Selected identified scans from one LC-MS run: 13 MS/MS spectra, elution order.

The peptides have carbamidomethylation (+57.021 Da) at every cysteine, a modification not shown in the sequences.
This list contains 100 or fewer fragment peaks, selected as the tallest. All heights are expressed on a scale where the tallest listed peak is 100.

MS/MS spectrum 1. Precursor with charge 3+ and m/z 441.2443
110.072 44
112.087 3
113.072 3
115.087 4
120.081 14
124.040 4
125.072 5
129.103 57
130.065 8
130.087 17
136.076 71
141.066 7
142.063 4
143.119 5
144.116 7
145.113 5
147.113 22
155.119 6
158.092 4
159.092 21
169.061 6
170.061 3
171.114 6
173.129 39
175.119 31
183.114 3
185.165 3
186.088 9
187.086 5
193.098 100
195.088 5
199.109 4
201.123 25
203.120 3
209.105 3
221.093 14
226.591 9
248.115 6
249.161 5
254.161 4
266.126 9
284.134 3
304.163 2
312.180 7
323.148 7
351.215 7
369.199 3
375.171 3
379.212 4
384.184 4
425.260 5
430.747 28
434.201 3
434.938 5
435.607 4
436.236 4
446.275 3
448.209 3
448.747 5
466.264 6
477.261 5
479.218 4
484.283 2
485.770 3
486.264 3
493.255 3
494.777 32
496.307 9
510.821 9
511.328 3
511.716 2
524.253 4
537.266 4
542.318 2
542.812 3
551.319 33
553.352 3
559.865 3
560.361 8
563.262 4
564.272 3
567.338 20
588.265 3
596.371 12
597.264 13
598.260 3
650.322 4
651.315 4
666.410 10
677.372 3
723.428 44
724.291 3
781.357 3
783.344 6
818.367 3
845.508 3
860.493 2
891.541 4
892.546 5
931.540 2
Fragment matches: 110.072 H immonium; 112.087 R-NH3 immonium; 136.076 Y immonium; 143.119 internal IG-CO; 158.092 y1-NH3; 171.114 internal IG; 175.119 y1; 193.098 a2; 195.088 internal HG; 209.105 internal AH; 221.093 b2; 266.126 internal GAH; 312.180 y2; 323.148 internal GAHG; 379.212 internal IGAH; 425.260 y3; 430.747 y8++; 466.264 y9++; 486.264 y10-NH3++; 494.777 y10++; 496.307 y4; 542.812 y11-NH3++; 551.319 y11++; 567.338 y5; 666.410 y6; 723.428 y7; 860.493 y8; 931.540 y9
What it could be:
  GYIGAHGVAALHR | almost certain
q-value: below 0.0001

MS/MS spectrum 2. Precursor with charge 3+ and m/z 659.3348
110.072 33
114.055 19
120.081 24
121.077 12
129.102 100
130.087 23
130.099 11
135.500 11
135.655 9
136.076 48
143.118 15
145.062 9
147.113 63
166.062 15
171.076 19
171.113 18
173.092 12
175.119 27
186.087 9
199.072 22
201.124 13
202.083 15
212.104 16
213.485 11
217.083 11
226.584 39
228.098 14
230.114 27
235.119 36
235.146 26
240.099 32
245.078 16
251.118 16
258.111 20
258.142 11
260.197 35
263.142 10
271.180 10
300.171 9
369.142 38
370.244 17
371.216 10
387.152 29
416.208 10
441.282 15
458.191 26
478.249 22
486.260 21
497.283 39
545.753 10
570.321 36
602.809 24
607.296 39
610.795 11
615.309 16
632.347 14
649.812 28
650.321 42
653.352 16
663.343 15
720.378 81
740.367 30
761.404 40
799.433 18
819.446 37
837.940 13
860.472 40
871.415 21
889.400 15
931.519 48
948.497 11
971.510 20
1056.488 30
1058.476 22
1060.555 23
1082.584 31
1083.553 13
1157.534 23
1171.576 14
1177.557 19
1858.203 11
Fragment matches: 129.102 y1-H2O; 130.087 y1-NH3; 147.113 y1; 271.180 b3; 370.244 b4; 441.282 b5; 458.191 internal NDEV; 478.249 y4; 570.321 b6; 607.296 y5; 653.352 b7-H2O; 720.378 y6; 799.433 b8; 819.446 y7; 948.497 y8; 1157.534 b11; 1177.557 y10
What it could be:
  KAAVAETQNDEVIEETTK | almost certain
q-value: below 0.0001

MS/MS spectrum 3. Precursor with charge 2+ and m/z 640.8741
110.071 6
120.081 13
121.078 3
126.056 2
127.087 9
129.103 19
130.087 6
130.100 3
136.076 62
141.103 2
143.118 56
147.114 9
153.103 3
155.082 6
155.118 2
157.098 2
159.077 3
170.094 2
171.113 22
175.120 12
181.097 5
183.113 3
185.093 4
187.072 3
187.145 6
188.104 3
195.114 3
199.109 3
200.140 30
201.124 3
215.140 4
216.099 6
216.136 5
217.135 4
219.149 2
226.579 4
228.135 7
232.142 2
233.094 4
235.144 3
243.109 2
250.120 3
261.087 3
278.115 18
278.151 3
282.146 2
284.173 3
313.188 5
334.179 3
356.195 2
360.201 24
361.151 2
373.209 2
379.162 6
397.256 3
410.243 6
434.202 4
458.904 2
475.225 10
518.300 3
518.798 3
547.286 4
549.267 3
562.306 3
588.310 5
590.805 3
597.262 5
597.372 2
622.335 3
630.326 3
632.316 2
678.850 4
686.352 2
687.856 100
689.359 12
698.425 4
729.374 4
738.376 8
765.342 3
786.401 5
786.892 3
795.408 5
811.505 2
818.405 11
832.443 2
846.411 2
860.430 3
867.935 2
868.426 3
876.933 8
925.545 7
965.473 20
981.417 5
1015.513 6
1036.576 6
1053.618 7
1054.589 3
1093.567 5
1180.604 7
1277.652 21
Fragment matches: 110.071 H immonium; 129.103 y1-H2O; 130.087 y1-NH3; 147.114 y1; 200.140 a2; 228.135 b2; 284.173 y2; 356.195 b3; 397.256 y3; 518.300 y9-H2O++; 518.798 y9-NH3++; 597.372 y5; 698.425 y6; 811.505 y7; 925.545 y8; 1036.576 y9-NH3; 1053.618 y9
What it could be:
  NIQNLTTVLHK | highly likely
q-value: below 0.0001
Further peaks fit a co-eluting peptide: AVYNTPPSKFETIDQGR/3 at m/z 641.66, with 171.113 b2; 175.120 y1; 232.142 y2; 334.179 b3; 360.201 y3; 475.225 y4; 549.267 b5; 588.310 y5; 689.359 y6; 818.405 y7; 965.473 y8; 1093.567 y9; 1180.604 y10; 1277.652 y11

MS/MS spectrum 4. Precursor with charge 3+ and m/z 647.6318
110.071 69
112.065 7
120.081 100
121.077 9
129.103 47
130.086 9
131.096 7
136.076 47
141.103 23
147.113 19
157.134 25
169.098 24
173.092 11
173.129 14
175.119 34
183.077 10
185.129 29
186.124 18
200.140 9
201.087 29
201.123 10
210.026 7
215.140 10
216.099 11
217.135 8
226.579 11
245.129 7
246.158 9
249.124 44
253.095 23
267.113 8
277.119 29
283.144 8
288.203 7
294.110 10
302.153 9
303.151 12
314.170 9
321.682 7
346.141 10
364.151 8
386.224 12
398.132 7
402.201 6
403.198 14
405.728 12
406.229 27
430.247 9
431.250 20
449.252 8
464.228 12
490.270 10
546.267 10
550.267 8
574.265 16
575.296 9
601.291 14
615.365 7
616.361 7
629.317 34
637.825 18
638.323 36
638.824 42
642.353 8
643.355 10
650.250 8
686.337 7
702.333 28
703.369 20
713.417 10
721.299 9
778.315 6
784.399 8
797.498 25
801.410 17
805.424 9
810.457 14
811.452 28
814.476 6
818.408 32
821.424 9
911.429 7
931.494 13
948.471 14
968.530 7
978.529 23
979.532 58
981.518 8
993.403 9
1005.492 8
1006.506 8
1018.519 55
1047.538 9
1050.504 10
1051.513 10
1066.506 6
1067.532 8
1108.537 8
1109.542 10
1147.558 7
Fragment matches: 110.071 H immonium; 120.081 F immonium; 136.076 Y immonium; 175.119 y1; 216.099 internal AGS; 253.095 b2; 464.228 y4; 601.291 y5; 650.250 b5; 702.333 y6; 721.299 b6; 778.315 b7; 801.410 y7; 948.471 y8; 993.403 b9
What it could be:
  HDYYAAGSQFVTHTMGR | almost certain
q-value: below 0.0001

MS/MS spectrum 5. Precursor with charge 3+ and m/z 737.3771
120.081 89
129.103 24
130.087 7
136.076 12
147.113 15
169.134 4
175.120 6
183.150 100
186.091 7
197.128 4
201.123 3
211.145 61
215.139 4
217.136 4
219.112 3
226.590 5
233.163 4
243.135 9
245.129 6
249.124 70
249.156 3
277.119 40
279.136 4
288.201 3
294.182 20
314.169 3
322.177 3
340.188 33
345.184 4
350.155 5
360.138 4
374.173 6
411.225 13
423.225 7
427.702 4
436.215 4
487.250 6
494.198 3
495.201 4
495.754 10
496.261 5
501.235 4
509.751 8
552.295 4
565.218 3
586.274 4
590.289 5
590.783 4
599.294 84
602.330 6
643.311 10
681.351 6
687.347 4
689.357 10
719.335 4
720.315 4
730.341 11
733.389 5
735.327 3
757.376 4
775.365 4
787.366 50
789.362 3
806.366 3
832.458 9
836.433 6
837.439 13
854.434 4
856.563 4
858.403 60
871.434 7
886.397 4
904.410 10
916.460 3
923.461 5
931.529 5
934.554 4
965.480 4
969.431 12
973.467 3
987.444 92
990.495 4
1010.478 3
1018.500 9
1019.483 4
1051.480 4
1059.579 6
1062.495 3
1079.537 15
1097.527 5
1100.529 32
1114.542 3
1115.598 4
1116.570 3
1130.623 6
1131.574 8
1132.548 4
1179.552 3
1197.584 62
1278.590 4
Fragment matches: 120.081 F immonium; 129.103 y1-H2O; 130.087 y1-NH3; 136.076 Y immonium; 147.113 y1; 427.702 b7-NH3++; 436.215 b7++; 501.235 b8-NH3++; 509.751 b8++; 681.351 y5; 687.347 b11++; 757.376 b6; 837.439 y7; 871.434 b7; 965.480 y8; 1018.500 b8; 1062.495 y9-NH3; 1079.537 y9; 1114.542 b9-NH3; 1131.574 b9
What it could be:
  KREDVENFINQGVYEIEK | highly likely
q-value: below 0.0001
Protein match: Serine protease SPPA, chloroplastic (SPPA, Q9C9C0)
Further peaks fit a co-eluting peptide: EVKPSSPFLESSSFSGDAALR/3 at m/z 737.71, with 175.120 y1; 288.201 y2; 602.330 y6; 689.357 y7; 836.433 y8; 923.461 y9; 1097.527 y11

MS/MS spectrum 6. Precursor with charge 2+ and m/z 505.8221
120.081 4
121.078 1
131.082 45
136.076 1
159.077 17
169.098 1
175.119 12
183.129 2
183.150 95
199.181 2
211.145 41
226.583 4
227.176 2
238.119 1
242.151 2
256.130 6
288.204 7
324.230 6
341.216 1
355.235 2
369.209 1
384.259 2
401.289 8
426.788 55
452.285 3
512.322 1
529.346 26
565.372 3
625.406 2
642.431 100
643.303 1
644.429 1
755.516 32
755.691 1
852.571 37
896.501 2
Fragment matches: 131.082 a2; 159.077 b2; 169.098 internal AP; 175.119 y1; 183.150 internal PI-CO; 199.181 internal IL-CO; 211.145 internal PI; 227.176 internal IL; 238.119 b3-H2O; 242.151 internal LQ; 256.130 b3; 288.204 y2; 324.230 internal PIL; 355.235 internal ILQ; 384.259 y3-NH3; 401.289 y3; 426.788 y7++; 452.285 internal PILQ; 512.322 y4-NH3; 529.346 y4; 565.372 internal PILQL; 625.406 y5-NH3; 642.431 y5; 755.516 y6; 852.571 y7
What it could be:
  SAPILQLIR | almost certain
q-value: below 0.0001

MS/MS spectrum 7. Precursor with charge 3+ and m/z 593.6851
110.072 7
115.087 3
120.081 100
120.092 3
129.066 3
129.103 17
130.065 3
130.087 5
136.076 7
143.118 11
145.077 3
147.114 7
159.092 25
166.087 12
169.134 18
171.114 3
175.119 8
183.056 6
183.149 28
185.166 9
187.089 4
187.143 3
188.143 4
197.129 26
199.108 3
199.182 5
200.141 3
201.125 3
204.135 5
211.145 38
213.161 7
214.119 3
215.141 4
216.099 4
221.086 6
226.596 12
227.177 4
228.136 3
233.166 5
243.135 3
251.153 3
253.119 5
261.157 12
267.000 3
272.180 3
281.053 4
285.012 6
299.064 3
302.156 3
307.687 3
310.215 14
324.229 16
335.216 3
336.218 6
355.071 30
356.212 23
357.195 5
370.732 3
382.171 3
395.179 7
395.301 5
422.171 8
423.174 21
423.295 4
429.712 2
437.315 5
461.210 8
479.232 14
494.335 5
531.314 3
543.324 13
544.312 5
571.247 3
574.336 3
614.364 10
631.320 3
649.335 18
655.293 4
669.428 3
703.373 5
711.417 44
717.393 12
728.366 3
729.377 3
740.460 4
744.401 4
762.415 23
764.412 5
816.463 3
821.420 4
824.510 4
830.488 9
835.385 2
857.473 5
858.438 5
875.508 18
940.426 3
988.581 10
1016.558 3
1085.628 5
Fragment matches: 175.119 y1; 185.166 a2; 213.161 b2; 307.687 y5++; 356.212 y6++; 614.364 y5; 669.428 b6; 711.417 y6; 740.460 b7; 824.510 y7
What it could be:
  VLLETLASQLPPQTIR | highly likely
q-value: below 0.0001

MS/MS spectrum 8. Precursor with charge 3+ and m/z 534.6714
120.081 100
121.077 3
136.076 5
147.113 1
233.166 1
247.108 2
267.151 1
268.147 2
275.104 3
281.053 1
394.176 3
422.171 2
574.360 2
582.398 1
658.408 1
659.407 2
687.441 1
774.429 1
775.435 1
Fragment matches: 136.076 Y immonium; 147.113 y1; 574.360 y5; 582.398 b5; 687.441 y6
What it could be:
  KVQLLLGYLVQSIK | highly likely
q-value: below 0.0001

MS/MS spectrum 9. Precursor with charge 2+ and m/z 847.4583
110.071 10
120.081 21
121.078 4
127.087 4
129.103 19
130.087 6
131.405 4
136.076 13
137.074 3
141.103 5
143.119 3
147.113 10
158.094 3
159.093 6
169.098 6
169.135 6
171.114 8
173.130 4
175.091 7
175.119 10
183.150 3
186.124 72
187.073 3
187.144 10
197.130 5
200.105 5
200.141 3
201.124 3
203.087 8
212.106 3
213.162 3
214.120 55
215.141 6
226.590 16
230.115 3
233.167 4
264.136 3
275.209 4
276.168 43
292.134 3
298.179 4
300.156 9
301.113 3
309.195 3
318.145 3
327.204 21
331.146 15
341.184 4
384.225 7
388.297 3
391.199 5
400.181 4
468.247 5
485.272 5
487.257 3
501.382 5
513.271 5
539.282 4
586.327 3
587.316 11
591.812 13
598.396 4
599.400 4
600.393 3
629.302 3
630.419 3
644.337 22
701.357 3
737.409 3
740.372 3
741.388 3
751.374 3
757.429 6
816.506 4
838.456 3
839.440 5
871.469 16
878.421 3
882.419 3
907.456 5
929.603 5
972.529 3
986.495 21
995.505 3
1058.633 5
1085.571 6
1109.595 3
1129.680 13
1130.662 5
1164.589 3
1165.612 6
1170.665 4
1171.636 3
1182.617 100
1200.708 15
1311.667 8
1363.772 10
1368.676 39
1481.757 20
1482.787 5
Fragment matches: 129.103 y1-H2O; 130.087 y1-NH3; 136.076 Y immonium; 147.113 y1; 159.093 W immonium; 175.091 a2; 203.087 b2; 275.209 y2; 331.146 b3; 388.297 y3; 501.382 y4; 630.419 y5; 737.409 y12-H2O++; 816.506 y6; 838.456 p-H2O++; 878.421 b8; 929.603 y7; 1058.633 y8; 1129.680 y9; 1200.708 y10; 1363.772 y11
What it could be:
  MAQYAAELWELLKK | highly likely
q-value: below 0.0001

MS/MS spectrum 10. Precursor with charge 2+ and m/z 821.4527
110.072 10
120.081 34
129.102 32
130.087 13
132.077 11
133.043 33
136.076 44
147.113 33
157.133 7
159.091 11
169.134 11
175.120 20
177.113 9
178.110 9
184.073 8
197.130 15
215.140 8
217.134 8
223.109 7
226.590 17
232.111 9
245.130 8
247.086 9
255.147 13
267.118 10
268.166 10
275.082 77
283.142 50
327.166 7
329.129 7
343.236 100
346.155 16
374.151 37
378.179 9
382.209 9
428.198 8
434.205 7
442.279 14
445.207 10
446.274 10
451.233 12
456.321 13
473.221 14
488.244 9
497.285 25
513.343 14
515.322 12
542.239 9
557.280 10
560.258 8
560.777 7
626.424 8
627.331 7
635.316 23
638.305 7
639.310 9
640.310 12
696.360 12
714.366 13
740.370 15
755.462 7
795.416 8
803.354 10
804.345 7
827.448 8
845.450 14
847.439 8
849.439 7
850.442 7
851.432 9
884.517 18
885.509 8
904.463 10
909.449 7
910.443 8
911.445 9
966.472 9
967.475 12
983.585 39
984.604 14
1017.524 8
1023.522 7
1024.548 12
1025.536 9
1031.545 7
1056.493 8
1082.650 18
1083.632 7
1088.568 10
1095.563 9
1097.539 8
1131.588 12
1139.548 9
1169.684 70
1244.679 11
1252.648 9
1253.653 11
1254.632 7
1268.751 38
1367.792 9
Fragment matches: 129.102 y1-H2O; 130.087 y1-NH3; 133.043 C(cam) immonium; 147.113 y1; 247.086 a3; 268.166 internal GIP; 275.082 b3; 343.236 y3; 346.155 a4; 374.151 b4; 456.321 y4; 473.221 b5; 513.343 y5; 542.239 b6-H2O; 560.258 b6; 626.424 y6; 755.462 y7; 884.517 y8; 983.585 y9; 1082.650 y10; 1169.684 y11; 1268.751 y12
What it could be:
  GGCVVSVVEELGIPVK | almost certain
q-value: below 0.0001

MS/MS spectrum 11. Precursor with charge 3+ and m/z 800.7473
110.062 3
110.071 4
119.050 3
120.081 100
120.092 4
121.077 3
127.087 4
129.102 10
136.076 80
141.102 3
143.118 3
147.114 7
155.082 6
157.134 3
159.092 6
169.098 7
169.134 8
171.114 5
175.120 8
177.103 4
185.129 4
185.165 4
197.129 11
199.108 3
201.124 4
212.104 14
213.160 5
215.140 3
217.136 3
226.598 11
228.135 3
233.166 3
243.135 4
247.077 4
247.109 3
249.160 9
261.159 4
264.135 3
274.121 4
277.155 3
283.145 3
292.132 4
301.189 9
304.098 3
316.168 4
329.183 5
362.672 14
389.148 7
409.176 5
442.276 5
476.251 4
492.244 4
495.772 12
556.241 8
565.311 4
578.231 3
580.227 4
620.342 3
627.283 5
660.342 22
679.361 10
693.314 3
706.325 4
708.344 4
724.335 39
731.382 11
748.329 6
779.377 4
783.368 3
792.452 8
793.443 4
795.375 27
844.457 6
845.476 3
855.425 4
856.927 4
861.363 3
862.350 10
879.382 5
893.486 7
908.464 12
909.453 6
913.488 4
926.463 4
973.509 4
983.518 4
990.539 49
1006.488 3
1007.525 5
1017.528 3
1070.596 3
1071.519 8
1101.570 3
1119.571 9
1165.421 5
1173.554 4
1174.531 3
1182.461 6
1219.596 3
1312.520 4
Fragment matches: 120.081 F immonium; 136.076 Y immonium; 175.120 y1; 212.104 b3-H2O; 301.189 a4; 329.183 b4; 476.251 b5; 492.244 internal TLNY; 495.772 y8++; 565.311 y4; 893.486 y7; 973.509 y8-NH3; 990.539 y8; 1101.570 y9-H2O
What it could be:
  ASAVFISSFEELEPTLNYNLR | highly likely
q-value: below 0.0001
Further peaks fit a co-eluting peptide: QYNLDNMMDGFYIAPAFM(ox)DK/3 at m/z 800.69, with 147.114 y1; 292.132 b2; 409.176 y3; 556.241 y4; 627.283 y5; 724.335 y6; 748.329 b6; 795.375 y7; 1071.519 y9; 1182.461 b10

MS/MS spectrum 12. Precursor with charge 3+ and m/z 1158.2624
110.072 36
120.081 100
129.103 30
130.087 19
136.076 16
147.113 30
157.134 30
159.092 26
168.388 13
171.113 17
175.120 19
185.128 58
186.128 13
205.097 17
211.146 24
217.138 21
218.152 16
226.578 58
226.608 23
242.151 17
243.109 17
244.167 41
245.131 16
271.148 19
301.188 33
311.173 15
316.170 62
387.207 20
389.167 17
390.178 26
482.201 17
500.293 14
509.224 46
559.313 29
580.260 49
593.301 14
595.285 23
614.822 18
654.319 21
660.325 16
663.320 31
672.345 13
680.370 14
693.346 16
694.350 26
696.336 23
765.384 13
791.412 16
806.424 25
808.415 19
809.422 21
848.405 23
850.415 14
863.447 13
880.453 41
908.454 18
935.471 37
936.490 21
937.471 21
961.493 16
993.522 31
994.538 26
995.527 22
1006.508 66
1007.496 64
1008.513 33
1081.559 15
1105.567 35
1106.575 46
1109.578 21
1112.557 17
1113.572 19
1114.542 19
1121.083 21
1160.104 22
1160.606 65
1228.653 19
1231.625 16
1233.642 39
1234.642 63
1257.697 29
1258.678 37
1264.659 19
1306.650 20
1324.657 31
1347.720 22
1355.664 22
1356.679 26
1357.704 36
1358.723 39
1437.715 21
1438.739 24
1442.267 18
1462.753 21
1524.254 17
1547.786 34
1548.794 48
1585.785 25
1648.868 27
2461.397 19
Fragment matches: 110.072 H immonium; 120.081 F immonium; 129.103 y1-H2O; 130.087 y1-NH3; 147.113 y1; 218.152 y2; 243.109 internal GGQ; 390.178 internal FGGQ; 482.201 b4; 509.224 y4; 580.260 y5; 595.285 b5; 654.319 b12-NH3++; 693.346 y6; 696.336 b6; 765.384 y14-H2O++; 791.412 b7-H2O; 806.424 y7; 809.422 b7; 880.453 b8; 935.471 y8; 936.490 y18-NH3++; 993.522 b9; 1006.508 y9; 1081.559 y30+++; 1105.567 y10; 1106.575 y10 isotope; 1231.625 y23-H2O++; 1233.642 y11; 1306.650 b12-H2O; 1324.657 b12; 1437.715 b13; 1438.739 b27-NH3++; 1547.786 y14; 1548.794 y14 isotope
What it could be:
  ETHNLTLALDDTLFGGQVSNLQVAELLACMAK | almost certain
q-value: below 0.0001

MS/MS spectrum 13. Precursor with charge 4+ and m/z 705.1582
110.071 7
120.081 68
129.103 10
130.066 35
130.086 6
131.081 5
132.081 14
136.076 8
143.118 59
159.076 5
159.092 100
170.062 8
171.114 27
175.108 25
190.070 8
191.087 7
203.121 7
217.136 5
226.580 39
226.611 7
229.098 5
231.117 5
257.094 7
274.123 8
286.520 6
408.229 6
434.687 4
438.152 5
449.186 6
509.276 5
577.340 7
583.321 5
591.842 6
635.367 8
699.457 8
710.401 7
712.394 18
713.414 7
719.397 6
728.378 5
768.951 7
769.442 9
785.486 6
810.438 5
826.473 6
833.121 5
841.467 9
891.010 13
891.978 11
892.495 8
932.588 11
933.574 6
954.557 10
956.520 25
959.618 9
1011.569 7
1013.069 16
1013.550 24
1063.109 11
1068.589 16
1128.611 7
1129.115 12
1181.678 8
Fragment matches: 110.071 H immonium; 120.081 F immonium; 136.076 Y immonium; 143.118 a2; 159.092 W immonium; 171.114 b2; 175.108 y2; 408.229 internal FFL; 699.457 y7; 728.378 b7; 841.467 b8; 954.557 b9; 959.618 y9; 1011.569 b10; 1068.589 b11; 1181.678 b12
What it could be:
  AVGVTHYLLGGIATTWAFFLARIIAVG | highly likely
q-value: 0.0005

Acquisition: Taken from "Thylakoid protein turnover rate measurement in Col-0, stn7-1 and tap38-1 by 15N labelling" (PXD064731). Sample: Arabidopsis thaliana. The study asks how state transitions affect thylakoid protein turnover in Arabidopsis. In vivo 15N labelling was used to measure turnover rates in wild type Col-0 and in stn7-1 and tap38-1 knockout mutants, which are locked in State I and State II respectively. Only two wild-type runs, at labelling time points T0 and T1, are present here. The sample: strain: Col-0; genotype: wild type; treatment: 15N metabolic labelling. Proteolysis was carried out with trypsin. The measurements used Orbitrap Exploris 240 as the mass spectrometer and HCD for fragmentation.